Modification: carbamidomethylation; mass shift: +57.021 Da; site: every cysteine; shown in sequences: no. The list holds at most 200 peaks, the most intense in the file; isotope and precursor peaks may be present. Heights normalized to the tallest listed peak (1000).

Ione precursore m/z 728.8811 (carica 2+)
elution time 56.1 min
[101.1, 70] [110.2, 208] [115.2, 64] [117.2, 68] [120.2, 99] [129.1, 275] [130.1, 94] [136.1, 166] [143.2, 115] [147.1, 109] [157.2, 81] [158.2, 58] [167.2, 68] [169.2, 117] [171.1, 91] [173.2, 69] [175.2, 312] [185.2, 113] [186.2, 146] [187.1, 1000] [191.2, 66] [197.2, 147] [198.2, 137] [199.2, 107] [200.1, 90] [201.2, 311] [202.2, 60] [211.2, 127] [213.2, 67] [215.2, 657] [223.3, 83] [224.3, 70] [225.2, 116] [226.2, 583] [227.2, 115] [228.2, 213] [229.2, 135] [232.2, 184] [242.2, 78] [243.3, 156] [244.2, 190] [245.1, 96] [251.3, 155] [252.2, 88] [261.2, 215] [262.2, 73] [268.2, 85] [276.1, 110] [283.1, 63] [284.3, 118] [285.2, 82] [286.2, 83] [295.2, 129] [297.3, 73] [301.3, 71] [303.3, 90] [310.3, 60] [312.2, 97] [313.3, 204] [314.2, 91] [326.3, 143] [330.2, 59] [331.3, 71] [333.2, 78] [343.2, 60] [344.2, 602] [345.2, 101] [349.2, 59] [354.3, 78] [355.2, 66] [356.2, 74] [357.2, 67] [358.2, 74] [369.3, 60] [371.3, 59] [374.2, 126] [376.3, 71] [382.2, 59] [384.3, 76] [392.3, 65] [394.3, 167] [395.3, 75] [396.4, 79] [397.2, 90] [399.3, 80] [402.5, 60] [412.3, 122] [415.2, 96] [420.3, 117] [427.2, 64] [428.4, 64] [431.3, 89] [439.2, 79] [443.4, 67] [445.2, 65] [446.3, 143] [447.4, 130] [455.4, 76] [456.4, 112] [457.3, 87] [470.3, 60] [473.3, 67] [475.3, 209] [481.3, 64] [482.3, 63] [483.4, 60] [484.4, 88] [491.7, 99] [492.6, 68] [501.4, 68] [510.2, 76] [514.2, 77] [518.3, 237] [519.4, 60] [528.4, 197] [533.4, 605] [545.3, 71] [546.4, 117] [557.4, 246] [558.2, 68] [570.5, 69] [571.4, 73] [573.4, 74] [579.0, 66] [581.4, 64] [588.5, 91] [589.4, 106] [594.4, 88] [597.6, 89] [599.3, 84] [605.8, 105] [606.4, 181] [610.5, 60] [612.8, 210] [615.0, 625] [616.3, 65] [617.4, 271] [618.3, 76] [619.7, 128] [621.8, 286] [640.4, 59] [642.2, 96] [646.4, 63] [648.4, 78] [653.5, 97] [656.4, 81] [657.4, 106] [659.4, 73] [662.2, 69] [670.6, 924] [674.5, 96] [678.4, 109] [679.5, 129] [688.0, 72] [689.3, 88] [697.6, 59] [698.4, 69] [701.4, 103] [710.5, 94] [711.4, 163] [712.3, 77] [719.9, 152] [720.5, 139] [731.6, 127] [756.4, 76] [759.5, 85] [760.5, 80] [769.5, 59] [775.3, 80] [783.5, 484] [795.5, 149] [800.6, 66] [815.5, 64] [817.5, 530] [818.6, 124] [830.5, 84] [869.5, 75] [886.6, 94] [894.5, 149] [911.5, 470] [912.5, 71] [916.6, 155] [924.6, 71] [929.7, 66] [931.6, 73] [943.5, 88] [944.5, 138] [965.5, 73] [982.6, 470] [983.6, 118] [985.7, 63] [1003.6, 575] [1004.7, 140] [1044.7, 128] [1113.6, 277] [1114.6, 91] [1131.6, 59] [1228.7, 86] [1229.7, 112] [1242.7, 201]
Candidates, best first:
  TLEMAQLHSTLGR (firm, 99%)
Mods: none; Molecular formula: C61H105N19O20S; Calculated mass: 1455.7504 Da; Mass error: -1.9 ppm; Bonds covered: 11 of 12; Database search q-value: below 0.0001; Observed mass: 1455.748 Da
Ion assignments: imm(H) = 110.2; y1-H2O = 157.2; y1 = 175.2; a2 = 187.1; b2-H2O = 197.2; b2 = 215.2; y2 = 232.2; b3-H2O = 326.3; b3 = 344.2; y3 = 345.2; y4-H2O = 428.4; y4 = 446.3; b4 = 475.3; a5 = 518.3; b5-H2O = 528.4; y5 = 533.4; b5 = 546.4; y6 = 670.6; b6 = 674.5; p-H2O++ = 719.9; b7-H2O = 769.5; y7 = 783.5; y8-NH3 = 894.5; y8 = 911.5; y8 M+1 = 912.5; b8 = 924.6; y9-NH3 = 965.5; y9 = 982.6; y9 M+1 = 983.6; y10 = 1113.6; y10 M+1 = 1114.6; y11 = 1242.7

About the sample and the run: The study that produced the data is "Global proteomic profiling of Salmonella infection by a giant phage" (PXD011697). Conditions of this sample: organism: Salmonella enterica serovar Typhimurium; material: cells; medium: M9CA medium with glucose. Protease for the digest: trypsin. MS/MS acquired on Orbitrap Fusion Lumos. MS2 resolution: low (0.5 m/z tolerance).